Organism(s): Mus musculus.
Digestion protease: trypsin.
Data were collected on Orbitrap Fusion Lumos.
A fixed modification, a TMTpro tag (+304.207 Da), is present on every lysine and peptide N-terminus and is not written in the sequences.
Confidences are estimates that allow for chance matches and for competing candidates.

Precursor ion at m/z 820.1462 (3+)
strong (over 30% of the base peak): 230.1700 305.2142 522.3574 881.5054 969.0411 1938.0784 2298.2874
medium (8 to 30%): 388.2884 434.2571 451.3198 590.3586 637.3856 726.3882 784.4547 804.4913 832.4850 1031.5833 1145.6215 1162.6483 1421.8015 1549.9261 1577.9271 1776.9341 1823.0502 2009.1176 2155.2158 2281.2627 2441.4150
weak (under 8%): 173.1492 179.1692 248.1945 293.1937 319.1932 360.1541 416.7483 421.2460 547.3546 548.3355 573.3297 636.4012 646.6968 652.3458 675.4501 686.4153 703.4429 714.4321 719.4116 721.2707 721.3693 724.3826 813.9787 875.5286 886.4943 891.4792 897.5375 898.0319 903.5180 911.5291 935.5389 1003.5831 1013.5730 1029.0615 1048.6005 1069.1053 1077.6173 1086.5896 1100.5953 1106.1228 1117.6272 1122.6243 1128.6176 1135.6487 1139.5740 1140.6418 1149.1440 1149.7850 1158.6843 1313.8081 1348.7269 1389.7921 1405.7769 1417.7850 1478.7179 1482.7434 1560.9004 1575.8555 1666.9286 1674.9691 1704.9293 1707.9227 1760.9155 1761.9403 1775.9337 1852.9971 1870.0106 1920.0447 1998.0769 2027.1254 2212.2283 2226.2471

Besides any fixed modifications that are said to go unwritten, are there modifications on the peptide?
No, there is none to report.

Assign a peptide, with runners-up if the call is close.
ERIEAQNKPFDAK, firm, 99%

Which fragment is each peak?
  451.3198 y1
  522.3574 y2
  637.3856 y3
  319.1932 y3 2+
  784.4547 y4
  881.5054 y5
  1313.8081 y6
  714.4321 y7 2+
  813.9787 y9 2+
  434.2571 b1
  590.3586 b2
  703.4429 b3
  832.4850 b4
  416.7483 b4 2+
  903.5180 b5
  1031.5833 b6
  1145.6215 b7
  1577.9271 b8
  1674.9691 b9
  911.5291 b10 2+
  969.0411 b11 2+
  573.3297 b2-NH3
  686.4153 b3-NH3
  886.4943 b5-NH3
  1013.5730 b6-H2O
  1560.9004 b8-NH3
  1920.0447 b11-NH3
  675.4501 a3
  804.4913 a4
  875.5286 a5
  1003.5831 a6
  1117.6272 a7
  1549.9261 a8
  360.1541 internal PFD
  305.2142 tag ion